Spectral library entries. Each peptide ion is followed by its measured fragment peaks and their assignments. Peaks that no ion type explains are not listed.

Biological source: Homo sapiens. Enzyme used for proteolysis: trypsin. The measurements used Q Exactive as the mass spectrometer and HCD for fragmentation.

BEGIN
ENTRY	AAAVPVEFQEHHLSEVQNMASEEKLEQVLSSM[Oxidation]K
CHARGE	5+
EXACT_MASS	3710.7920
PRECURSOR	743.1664
Ion m/z               relative abundance    Ion
-----------------------------------------------------------------
101.071               7                     immonium Q
102.055               10                    immonium E
104.053               16                    immonium M
110.072               10                    immonium H
115.087               23                    a2
120.081               28                    immonium F
129.102               20                    y1-H2O
143.081               45                    b2
214.118               100                   b3
285.192               39                    a4
294.147               6                     y2
313.187               24                    b4
326.171               9                     int. PVE
381.179               8                     y3
404.213               10                    y4-CH4SO
468.212               20                    y4
517.300               9                     y5-CH4SO
581.295               19                    y5
654.350               7                     y11++
680.366               9                     y6
762.386               29                    y13++
765.905               16                    y14-CH4SO++
789.385               7                     y14-NH3++
797.901               38                    y14++
808.423               9                     y7
863.421               7                     y15++
873.464               9                     y8-CH4SO
888.445               8                     y16-CH4SO++
920.444               10                    y16++
936.965               14                    b17++
937.464               25                    y8
993.985               20                    b18++
1050.549              13                    y9
END
Estimated probability: 0.99

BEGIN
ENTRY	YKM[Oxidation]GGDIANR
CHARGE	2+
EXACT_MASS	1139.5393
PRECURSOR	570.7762
Ion m/z               relative abundance    Ion
-----------------------------------------------------------------
136.075               22                    immonium Y
175.119               12                    y1
272.135               2                     y2-NH3
275.139               9                     b2-NH3
292.165               36                    b2
360.199               5                     y3
375.202               9                     b3-CH4SO
377.112               2                     int. M[Oxidation]GGD
393.199               6                     y8-CH4SO++
425.196               3                     y8++
439.200               6                     b3
457.245               23                    y9-CH4SO++
473.282               24                    y4
480.731               5                     y9-NH3++
489.245               27                    y9++
538.777               27                    precursor-CH4SO++
588.308               4                     y5
604.272               2                     b6-CH4SO
645.330               8                     y6
702.351               69                    y7
785.388               100                   y8-CH4SO
831.375               3                     y8-H2O
849.386               76                    y8
977.484               2                     y9
END
Estimated probability: 0.99